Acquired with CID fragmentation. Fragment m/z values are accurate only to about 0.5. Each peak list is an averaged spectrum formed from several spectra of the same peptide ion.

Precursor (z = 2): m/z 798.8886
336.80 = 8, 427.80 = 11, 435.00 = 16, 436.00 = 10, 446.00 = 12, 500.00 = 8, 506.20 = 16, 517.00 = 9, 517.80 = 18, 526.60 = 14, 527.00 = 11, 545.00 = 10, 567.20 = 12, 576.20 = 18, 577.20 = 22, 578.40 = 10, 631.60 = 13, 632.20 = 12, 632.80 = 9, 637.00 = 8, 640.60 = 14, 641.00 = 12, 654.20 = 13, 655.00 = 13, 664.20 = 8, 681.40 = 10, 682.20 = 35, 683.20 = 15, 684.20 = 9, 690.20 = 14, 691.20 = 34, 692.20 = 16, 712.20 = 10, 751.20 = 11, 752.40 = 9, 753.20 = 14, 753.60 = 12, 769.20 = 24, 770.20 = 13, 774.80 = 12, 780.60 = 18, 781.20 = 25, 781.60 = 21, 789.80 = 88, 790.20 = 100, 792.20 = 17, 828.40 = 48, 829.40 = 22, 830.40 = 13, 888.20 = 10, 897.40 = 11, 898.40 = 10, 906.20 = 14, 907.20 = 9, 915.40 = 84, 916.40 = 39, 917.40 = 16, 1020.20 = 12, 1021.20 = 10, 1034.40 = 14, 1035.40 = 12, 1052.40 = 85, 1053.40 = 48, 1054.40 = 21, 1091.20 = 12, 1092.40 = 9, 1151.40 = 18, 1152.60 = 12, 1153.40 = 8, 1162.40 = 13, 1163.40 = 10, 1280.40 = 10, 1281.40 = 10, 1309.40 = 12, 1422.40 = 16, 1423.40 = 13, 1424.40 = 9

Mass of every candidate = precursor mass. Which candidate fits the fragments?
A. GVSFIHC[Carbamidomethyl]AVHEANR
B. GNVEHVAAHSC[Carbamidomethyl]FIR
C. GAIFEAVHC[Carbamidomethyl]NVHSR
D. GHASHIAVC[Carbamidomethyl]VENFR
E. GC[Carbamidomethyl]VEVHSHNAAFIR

E, which is GC[Carbamidomethyl]VEVHSHNAAFIR. b and y ions with a match: 5 for A, 11 for B, 4 for C, 6 for D and 25 for E.

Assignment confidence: 99%
Peak assignments:
m/z 435.00: y_3
m/z 506.20: y_4
m/z 577.20: y_5
m/z 691.20: y_6
m/z 828.40: y_7
m/z 915.40: y_8
m/z 1052.40: y_9
m/z 526.60: y_9^2+
m/z 1151.40: y_10
m/z 576.20: y_10^2+
m/z 1280.40: y_11
m/z 690.20: y_12^2+
m/z 446.00: b_4
m/z 545.00: b_5
m/z 682.20: b_6
m/z 769.20: b_7
m/z 906.20: b_8
m/z 1162.40: b_11
m/z 1309.40: b_12
m/z 1034.40: y_9-H2O
m/z 664.20: b_6-H2O
m/z 751.20: b_7-H2O
m/z 888.20: b_8-H2O
m/z 654.20: a_6
m/z 789.80: parent-H2O^2+
m/z 683.20: b_6 iso1
m/z 692.20: y_6 iso1
m/z 770.20: b_7 iso1
m/z 829.40: y_7 iso1
m/z 907.20: b_8 iso1
m/z 916.40: y_8 iso1
m/z 1053.40: y_9 iso1
m/z 1152.60: y_10 iso1
m/z 1163.40: b_11 iso1
m/z 1281.40: y_11 iso1